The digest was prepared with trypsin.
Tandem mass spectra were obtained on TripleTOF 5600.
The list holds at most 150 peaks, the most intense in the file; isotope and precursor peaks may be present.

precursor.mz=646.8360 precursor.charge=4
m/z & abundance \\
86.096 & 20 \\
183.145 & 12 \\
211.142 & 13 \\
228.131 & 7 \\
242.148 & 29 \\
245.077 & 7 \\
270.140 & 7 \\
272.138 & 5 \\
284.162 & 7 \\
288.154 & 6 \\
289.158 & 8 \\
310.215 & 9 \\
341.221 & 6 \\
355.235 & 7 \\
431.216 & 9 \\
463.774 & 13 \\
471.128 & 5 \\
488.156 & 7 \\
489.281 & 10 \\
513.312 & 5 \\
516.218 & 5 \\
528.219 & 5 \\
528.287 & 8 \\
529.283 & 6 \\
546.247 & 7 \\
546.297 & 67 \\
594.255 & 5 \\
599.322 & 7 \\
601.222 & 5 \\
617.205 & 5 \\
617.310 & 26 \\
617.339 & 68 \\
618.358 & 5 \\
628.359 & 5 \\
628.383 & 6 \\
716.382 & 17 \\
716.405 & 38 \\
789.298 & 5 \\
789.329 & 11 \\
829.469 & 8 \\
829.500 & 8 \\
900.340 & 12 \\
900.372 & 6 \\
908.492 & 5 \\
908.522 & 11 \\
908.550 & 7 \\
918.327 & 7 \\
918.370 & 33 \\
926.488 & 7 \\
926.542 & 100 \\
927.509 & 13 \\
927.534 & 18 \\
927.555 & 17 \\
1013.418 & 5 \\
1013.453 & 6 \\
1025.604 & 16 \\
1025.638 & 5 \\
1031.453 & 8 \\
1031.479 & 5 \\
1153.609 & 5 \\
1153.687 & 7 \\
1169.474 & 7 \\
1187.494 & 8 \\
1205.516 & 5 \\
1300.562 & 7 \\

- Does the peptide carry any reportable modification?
  Nope.

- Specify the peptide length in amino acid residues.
  Peptide length = 24 residues.

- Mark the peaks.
  y9 (926.542); y6 (617.339); y5 (546.297); y7 (716.405); b8 (918.370); internal LQ (242.148); Imm-L/I (86.096); y10 (1025.604); y9++ (463.774); b7 (789.329); y9-H2O (908.522); y4 (489.281); b4 (431.216); internal VPL (310.215); b9 (1031.453); y2 (289.158); y8 (829.500); y5-H2O (528.287); b11-H2O (1187.494); y6-H2O (599.322); internal LLQ (355.235); b3-H2O (284.162); b5 (546.247); y11 (1153.687); internal ED (245.077); b8-H2O (900.372); internal LQV (341.221); y5-NH3 (529.283); internal LSS (288.154); b9-H2O (1013.453); b11 (1205.516); y10++ (513.312); y2-NH3 (272.138); b5-H2O (528.219)

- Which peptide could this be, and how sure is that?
  TSIEDQDELSSLLQVPLVAGTVNR
Confidence: 99%
Lower-ranked matches: none

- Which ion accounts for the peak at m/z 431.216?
  The peak at m/z 431.216 belongs to b4, i.e. the first 4 residues (TSIE), charge 1+.

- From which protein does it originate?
  Eukaryotic translation initiation factor 6 (EIF6, P56537), residues 165 to 188.

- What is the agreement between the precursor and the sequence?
  The mass error is -9.4 ppm, as the calculated m/z is 646.8421.

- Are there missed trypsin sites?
  No.